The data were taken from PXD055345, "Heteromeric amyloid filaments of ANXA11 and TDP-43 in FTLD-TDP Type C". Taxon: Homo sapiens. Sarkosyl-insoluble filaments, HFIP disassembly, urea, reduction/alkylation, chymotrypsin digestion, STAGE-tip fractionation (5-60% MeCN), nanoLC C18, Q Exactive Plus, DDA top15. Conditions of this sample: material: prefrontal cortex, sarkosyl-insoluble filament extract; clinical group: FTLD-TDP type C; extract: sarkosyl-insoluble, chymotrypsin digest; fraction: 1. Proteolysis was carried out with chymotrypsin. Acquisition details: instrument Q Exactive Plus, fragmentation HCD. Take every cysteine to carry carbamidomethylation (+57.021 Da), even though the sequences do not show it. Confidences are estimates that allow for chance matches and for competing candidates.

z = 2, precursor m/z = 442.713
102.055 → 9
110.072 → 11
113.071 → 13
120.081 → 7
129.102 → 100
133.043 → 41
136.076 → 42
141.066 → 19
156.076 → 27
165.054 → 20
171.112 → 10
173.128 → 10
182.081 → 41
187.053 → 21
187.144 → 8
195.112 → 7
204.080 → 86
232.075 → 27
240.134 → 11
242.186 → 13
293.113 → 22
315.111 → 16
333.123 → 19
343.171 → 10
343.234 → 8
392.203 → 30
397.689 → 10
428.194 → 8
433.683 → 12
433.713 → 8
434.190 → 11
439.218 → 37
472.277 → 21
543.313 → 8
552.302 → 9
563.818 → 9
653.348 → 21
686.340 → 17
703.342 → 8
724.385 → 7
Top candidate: CATLKEY
Confidence: 0.99
Modifications: only the fixed ones
Elemental formula: C38H61N9O13S
Explained intensity: 55%
Protein's organism: Homo sapiens
Precursor neutral mass: 883.411 Da
Peak assignments: y1 (182.081), y3 (439.218), y4 (552.302), y5 (653.348), y6 (724.385), b2 (232.075), b3 (333.123), b6 (703.342), y2-H2O (293.113), b3-H2O (315.111), b4-H2O (428.194), b6-H2O++ (343.171), a1 (133.043), a2 (204.080), internal LK (242.186), internal TLK (343.234), internal TLKE (472.277), imm. E (102.055), imm. Y (136.076)